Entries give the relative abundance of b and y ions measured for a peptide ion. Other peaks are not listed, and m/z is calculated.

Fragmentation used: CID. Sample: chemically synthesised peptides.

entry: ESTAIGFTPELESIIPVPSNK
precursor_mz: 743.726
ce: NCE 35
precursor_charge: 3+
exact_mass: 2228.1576
mz: [217.0819, 223.1239, 261.1557, 318.1296, 321.1845, 348.1878, 377.7265, 389.1667, 434.2686, 445.2405, 477.7846, 502.2508, 542.3058, 544.3090, 559.2722, 598.8479, 641.3617, 663.3692, 706.3406, 711.8956, 754.4457, 762.4194, 807.3883, 835.9536, 867.5298, 904.4411, 921.0064, 954.5618, 956.5250, 1007.0488, 1033.4836, 1050.5648, 1083.6045, 1146.5677, 1196.6885, 1275.6104, 1325.7311, 1362.6423, 1422.7838, 1475.7264, 1523.8315, 1588.8104, 1685.8633, 1969.0165]
intensity: [1, 1, 2, 3, 7, 3, 11, 6, 2, 33, 1, 20, 6, 3, 7, 1, 100, 16, 17, 32, 30, 34, 9, 31, 9, 4, 60, 10, 22, 6, 5, 2, 2, 2, 1, 2, 1, 1, 1, 4, 1, 4, 1, 1]
ann: ["b2", "y4²⁺", "y2", "b3", "y6²⁺", "y3", "y7²⁺", "b4", "y8²⁺", "y4", "y9²⁺", "b5", "y10²⁺", "y5", "b6", "y11²⁺", "y6", "y12²⁺", "b7", "y13²⁺", "y7", "y14²⁺", "b8", "y15²⁺", "y8", "b9", "y17²⁺", "y9", "y18²⁺", "y19²⁺", "b10", "y20²⁺", "y10", "b11", "y11", "b12", "y12", "b13", "y13", "b14", "y14", "b15", "b16", "b19"]

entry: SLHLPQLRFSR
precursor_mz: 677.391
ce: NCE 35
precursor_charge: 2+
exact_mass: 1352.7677
mz: [201.1234, 262.1510, 338.1823, 395.2345, 409.2194, 451.2664, 452.2616, 473.2851, 508.8036, 548.3191, 565.3205, 577.3331, 590.3353, 633.8751, 678.4045, 789.4617, 806.4631, 903.5159, 945.5629, 1016.6000, 1092.6312, 1153.6589, 1179.6633]
intensity: [2, 6, 100, 2, 11, 53, 30, 3, 20, 15, 13, 29, 23, 36, 1, 7, 7, 82, 11, 19, 4, 5, 12]
ann: ["b2", "y2", "b3", "b7²⁺", "y3", "b4", "y7²⁺", "b8²⁺", "y8²⁺", "b5", "y4", "y9²⁺", "b10²⁺", "y10²⁺", "y5", "b7", "y6", "y7", "b8", "y8", "b9", "y9", "b10"]

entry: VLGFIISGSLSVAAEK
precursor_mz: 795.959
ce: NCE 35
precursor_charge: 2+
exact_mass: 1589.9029
mz: [270.1812, 276.1554, 347.1925, 417.2496, 418.2296, 431.2375, 474.7535, 517.2980, 530.3337, 531.2955, 604.3301, 643.4178, 661.3718, 689.8824, 717.4141, 730.4498, 746.4245, 787.4713, 804.4462, 861.4677, 874.5033, 948.4996, 987.5873, 1061.5837, 1074.6194, 1173.6877, 1174.6677, 1244.7249, 1315.7620, 1321.7362, 1378.7577, 1444.8046, 1491.8417]
intensity: [2, 6, 12, 22, 19, 20, 5, 11, 35, 10, 28, 36, 22, 12, 20, 28, 16, 57, 18, 71, 10, 98, 12, 100, 9, 6, 48, 11, 6, 4, 12, 12, 1]
ann: ["b3", "y2", "y3", "b4", "y4", "y9²⁺", "y10²⁺", "y5", "b5", "y11²⁺", "y6", "b6", "y13²⁺", "y14²⁺", "y7", "b7", "y15²⁺", "b8", "y8", "y9", "b9", "y10", "b10", "y11", "b11", "b12", "y12", "b13", "b14", "y13", "y14", "b15", "y15"]

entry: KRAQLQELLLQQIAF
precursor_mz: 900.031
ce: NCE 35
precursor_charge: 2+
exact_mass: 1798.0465
mz: [285.2033, 350.2074, 356.2405, 427.7458, 478.2660, 484.2878, 484.2990, 540.8298, 597.3719, 597.3831, 606.3246, 661.4012, 719.4086, 725.4304, 725.4417, 781.9725, 817.4910, 832.4927, 854.4843, 945.5768, 967.5684, 1074.6194, 1080.6523, 1193.7365, 1202.6780, 1315.7620, 1321.7950, 1443.8206, 1449.8536, 1514.8577, 1562.9377, 1670.9589]
intensity: [1, 1, 1, 1, 3, 5, 5, 5, 11, 11, 3, 8, 3, 55, 55, 100, 95, 2, 10, 1, 16, 1, 26, 27, 1, 1, 15, 1, 2, 1, 1, 1]
ann: ["b2", "y3", "b3", "b7²⁺", "y4", "b8²⁺", "b4", "b9²⁺", "b10²⁺", "b5", "y5", "b11²⁺", "y6", "b12²⁺", "b6", "b13²⁺", "b14²⁺", "y7", "b7", "y8", "b8", "y9", "b9", "b10", "y10", "y11", "b11", "y12", "b12", "y13", "b13", "y14"]

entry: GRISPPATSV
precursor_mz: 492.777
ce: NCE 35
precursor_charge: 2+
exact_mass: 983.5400
mz: [205.1183, 214.1299, 256.1530, 304.6794, 306.1660, 327.2139, 340.1979, 377.2031, 390.7218, 414.2459, 434.2378, 464.2665, 511.2987, 571.3086, 608.3515, 658.3406, 679.3886, 771.4247, 780.4363, 867.4683]
intensity: [39, 1, 1, 1, 22, 3, 1, 1, 16, 35, 100, 5, 1, 31, 1, 3, 42, 1, 70, 8]
ann: ["y2", "b2", "b5²⁺", "b6²⁺", "y3", "b3", "b7²⁺", "y4", "b8²⁺", "b4", "b9²⁺", "y9²⁺", "b5", "y6", "b6", "y7", "b7", "y8", "b8", "b9"]

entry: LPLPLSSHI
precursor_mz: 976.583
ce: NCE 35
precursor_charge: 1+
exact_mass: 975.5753
mz: [324.2282, 356.1928, 421.2809, 443.2249, 534.3650, 556.3090, 621.3970, 653.3617, 708.4291, 766.4457, 845.4880, 863.4985]
intensity: [2, 3, 4, 10, 4, 2, 4, 100, 5, 19, 39, 36]
ann: ["b3", "y3", "b4", "y4", "b5", "y5", "b6", "y6", "b7", "y7", "b8", "y8"]

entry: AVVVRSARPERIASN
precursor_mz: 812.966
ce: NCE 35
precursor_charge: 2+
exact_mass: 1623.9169
mz: [270.1812, 369.2496, 393.7089, 525.3508, 533.3118, 560.3151, 611.3624, 612.3828, 628.8445, 667.9044, 678.3787, 683.4199, 689.3577, 703.4230, 727.9130, 746.9390, 777.4471, 786.4105, 839.5210, 936.5737, 942.5115, 1013.5486, 1065.6163, 1100.5807]
intensity: [5, 4, 1, 34, 25, 65, 38, 9, 8, 11, 7, 13, 8, 51, 8, 96, 19, 80, 24, 7, 4, 8, 100, 16]
ann: ["b3", "b4", "y7²⁺", "b5", "b10²⁺", "y5", "b11²⁺", "b6", "y11²⁺", "b12²⁺", "y12²⁺", "b7", "y6", "b13²⁺", "y13²⁺", "b14²⁺", "y14²⁺", "y7", "b8", "b9", "y8", "y9", "b10", "y10"]

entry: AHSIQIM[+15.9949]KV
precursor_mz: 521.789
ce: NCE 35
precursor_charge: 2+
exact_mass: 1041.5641
mz: [205.1133, 209.1033, 246.1812, 269.1426, 296.1353, 325.6847, 374.2253, 393.2166, 399.2024, 409.2194, 463.2498, 486.2708, 506.3007, 537.2780, 634.3593, 650.3621, 747.4433, 797.3975, 834.4753, 925.4924]
intensity: [1, 65, 18, 1, 13, 1, 1, 12, 2, 4, 18, 19, 14, 10, 14, 17, 22, 44, 100, 2]
ann: ["b4²⁺", "b2", "y2", "b5²⁺", "b3", "b6²⁺", "y6²⁺", "y3", "b7²⁺", "b4", "b8²⁺", "y8²⁺", "y4", "b5", "y5", "b6", "y6", "b7", "y7", "b8"]

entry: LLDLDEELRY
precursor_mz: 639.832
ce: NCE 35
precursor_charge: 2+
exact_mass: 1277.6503
mz: [182.0812, 227.1754, 338.1823, 342.2024, 355.1794, 451.2664, 455.2864, 469.2349, 526.7484, 549.2955, 570.3134, 580.3090, 583.2904, 699.3560, 709.3515, 824.3785, 828.3986, 937.4625, 941.4826, 1052.4895, 1097.5837, 1165.5735]
intensity: [1, 17, 22, 31, 1, 16, 9, 1, 4, 100, 15, 17, 4, 6, 26, 54, 10, 22, 12, 95, 14, 3]
ann: ["y1", "b2", "y2", "b3", "y5²⁺", "y3", "b4", "y7²⁺", "y8²⁺", "b9²⁺", "b5", "y4", "y9²⁺", "b6", "y5", "y6", "b7", "y7", "b8", "y8", "b9", "y9"]

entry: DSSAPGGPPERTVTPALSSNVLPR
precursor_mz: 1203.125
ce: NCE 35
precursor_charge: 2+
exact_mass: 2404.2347
mz: [385.2558, 458.1881, 484.3242, 515.2096, 572.2311, 598.3671, 626.3018, 627.3643, 669.2839, 676.8257, 685.3992, 725.3521, 755.9387, 760.8706, 766.3366, 772.4312, 817.4127, 820.4600, 860.9286, 868.9863, 885.5153, 895.3792, 904.4447, 917.5127, 946.0234, 956.5524, 961.4661, 974.5342, 1011.0004, 1023.0605, 1051.4803, 1053.6051, 1058.5791, 1067.5424, 1102.0951, 1116.0687, 1152.5280, 1154.6528, 1251.5964, 1253.7212, 1352.6440, 1354.7689, 1449.6969, 1510.8700, 1520.7340, 1633.8180, 1639.9126, 1720.8501, 1736.9653, 1807.8821, 1834.0181, 1891.0396, 1921.9250, 1948.0610]
intensity: [4, 1, 7, 1, 2, 7, 2, 1, 6, 1, 11, 2, 100, 2, 2, 23, 5, 2, 4, 4, 10, 8, 3, 44, 31, 7, 2, 16, 7, 97, 18, 96, 44, 3, 43, 4, 10, 78, 19, 29, 36, 52, 5, 9, 12, 21, 1, 13, 1, 4, 1, 1, 7, 1]
ann: ["y3", "b5", "y4", "b6", "b7", "y5", "b13²⁺", "y12²⁺", "b8", "b14²⁺", "y6", "b15²⁺", "y14²⁺", "b16²⁺", "b9", "y7", "b17²⁺", "y15²⁺", "b18²⁺", "y16²⁺", "y8", "b10", "b19²⁺", "y17²⁺", "y18²⁺", "y9", "b20²⁺", "y19²⁺", "b21²⁺", "y20²⁺", "b11", "y10", "y21²⁺", "b22²⁺", "y22²⁺", "b23²⁺", "b12", "y11", "b13", "y12", "b14", "y13", "b15", "y14", "b16", "b17", "y15", "b18", "y16", "b19", "y17", "y18", "b20", "y19"]